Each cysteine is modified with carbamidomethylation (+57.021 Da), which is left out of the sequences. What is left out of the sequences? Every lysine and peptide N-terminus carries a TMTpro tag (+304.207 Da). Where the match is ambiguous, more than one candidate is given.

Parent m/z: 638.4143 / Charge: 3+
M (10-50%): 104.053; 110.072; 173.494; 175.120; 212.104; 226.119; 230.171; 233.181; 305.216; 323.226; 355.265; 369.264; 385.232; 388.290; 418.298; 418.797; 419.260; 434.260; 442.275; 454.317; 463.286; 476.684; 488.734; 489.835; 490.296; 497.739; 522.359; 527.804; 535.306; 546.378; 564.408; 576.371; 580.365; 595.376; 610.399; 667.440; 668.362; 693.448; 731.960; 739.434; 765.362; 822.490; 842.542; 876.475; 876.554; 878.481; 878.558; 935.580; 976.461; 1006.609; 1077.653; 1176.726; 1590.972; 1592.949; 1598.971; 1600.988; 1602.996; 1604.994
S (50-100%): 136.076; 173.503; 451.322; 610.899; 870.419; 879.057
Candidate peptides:
- KVAALEIEK	0.99
PTMs: only the fixed ones; Cleavages seen: 8 of 8; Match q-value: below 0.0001; From protein: Protein VAC14 homolog (Vac14, Q80WQ2); Position in protein: 27-35
What each peak is: 451.32 y1 | 580.37 y2 | 693.45 y3 | 822.49 y4 | 935.58 y5 | 1006.61 y6 | 1077.65 y7 | 1176.73 y8 | 369.26 b1++ | 418.80 b2++ | 454.32 b3++ | 489.84 b4++ | 546.38 b5++ | 610.90 b6++ | 667.44 b7++ | 731.96 b8++ | 305.22 whole tag

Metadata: Sample source (organism): Mus musculus. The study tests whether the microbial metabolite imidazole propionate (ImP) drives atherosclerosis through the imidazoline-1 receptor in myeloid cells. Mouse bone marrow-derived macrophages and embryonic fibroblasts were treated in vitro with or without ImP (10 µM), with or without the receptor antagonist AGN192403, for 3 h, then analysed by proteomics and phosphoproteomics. Protein digestion was performed with trypsin. Instrument: Orbitrap Fusion (fragmentation by HCD).